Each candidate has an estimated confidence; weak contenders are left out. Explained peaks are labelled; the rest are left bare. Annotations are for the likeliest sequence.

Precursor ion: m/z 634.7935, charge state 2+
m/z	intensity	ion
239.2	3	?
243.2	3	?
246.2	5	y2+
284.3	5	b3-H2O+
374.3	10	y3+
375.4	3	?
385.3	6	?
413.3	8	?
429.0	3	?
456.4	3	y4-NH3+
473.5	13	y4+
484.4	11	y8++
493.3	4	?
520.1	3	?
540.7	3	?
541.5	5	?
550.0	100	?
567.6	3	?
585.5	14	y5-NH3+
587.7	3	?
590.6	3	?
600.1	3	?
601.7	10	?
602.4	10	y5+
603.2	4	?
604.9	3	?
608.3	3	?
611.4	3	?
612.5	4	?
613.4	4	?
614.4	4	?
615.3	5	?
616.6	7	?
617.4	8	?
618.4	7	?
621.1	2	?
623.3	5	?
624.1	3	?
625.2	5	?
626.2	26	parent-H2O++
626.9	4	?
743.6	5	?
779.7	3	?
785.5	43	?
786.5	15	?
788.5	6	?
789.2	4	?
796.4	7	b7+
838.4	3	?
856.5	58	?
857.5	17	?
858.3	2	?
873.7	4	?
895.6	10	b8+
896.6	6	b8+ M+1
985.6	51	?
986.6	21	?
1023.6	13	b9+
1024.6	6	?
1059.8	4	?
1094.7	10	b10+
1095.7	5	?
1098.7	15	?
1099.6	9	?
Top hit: [Acetyl]-MAGM[Oxidation]AM[Oxidation]EVKAR
Chance of being right: 0.95
PTMs: acetylation on the N-terminus, oxidation on M4 and oxidation on M6
Chemical formula: C50H89N15O17S3
Theoretical neutral mass: 1267.5723 Da
Share of listed intensity explained: 22%
Cleavages seen: 6 of 10
Source protein: Uncharacterized protein (SELMODRAFT_429754, D8T769)
Residues: 1-11
Protein's organism: Selaginella moellendorffii
Order taken from the database: M1-G3, M4-M6

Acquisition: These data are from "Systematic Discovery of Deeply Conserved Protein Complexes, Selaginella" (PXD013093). Species sampled: Selaginella moellendorffii. Recorded for this sample: run type: fraction series; material: green tissue; extract: native protein extract, size exclusion chromatography; fraction: SEC fraction 12. Cleaved with trypsin. Note that the instrument was Orbitrap Fusion Lumos. Fragments were measured at unit resolution, so match them within 0.5 m/z.